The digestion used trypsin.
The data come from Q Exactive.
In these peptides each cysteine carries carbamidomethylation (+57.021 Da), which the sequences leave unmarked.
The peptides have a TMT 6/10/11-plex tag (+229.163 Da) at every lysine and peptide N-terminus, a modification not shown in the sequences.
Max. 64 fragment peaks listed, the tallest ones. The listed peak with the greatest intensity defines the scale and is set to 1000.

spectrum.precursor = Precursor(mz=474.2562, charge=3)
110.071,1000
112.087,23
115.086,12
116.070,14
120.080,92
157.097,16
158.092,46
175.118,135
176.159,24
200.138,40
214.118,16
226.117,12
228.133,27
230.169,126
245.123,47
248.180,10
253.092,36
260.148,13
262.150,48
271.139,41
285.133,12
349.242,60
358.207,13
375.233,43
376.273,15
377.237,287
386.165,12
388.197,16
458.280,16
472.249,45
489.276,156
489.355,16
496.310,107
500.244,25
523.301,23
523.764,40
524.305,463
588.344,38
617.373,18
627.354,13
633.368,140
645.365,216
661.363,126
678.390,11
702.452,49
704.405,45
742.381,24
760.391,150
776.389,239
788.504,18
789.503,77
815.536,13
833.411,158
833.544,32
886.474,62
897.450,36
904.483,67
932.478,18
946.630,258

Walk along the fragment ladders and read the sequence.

Charge 3+ and m/z 474.2562 put the neutral mass of the precursor at 1419.747 Da.

y ladder as read from the C-terminus, with water plus a proton (19.018) as the base:
y1 175.118: +156.100 = R
y2 262.150: +87.032 = S
y3 375.233: +113.083 = L/I
y4 489.276: +114.043 = N
y5 588.344: +99.068 = V
y6 645.365: +57.021 = G
y7 760.391: +115.026 = D
y8 897.450: +137.059 = H
From the last y ion to the whole peptide (MH+): 523.30 = a mass that would fit F + F, after taking off the terminal +229.16

Series: b; read from: N-terminus; start: a proton (1.007):
b1 377.237: +376.230 = F with the terminal +229.16
b2 524.305: +147.068 = F
b3 661.363: +137.058 = H
b4 776.389: +115.026 = D
b5 833.411: +57.022 = G
b6 932.478: +99.067 = V

Answer: the peptide is FFHDGVNLSR, with calculated mass 1419.746 Da. These steps cannot tell L from I.

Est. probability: 99%
Fragment ions: H immonium 110.071, R-NH3 immonium 112.087, F immonium 120.080, int. GV 157.097, y1-NH3 158.092, y1 175.118, int. NL-CO 200.138, int. VN 214.118, int. NL 228.133, cleaved tag 230.169, y2-NH3 245.123, int. HD 253.092, y2 262.150, int. GVN 271.139, int. FH 285.133, a1 349.242, y3-NH3 358.207, y3 375.233, b1 377.237, int. DGVN 386.165, y4-NH3 472.249, y4 489.276, a2 496.310, b7(2+) 523.764, b2 524.305, y5 588.344, y6-H2O 627.354, a3 633.368, y6 645.365, b3 661.363, y7-H2O 742.381, y7 760.391, b4 776.389, b5 833.411, y8 897.450, a6 904.483, b6 932.478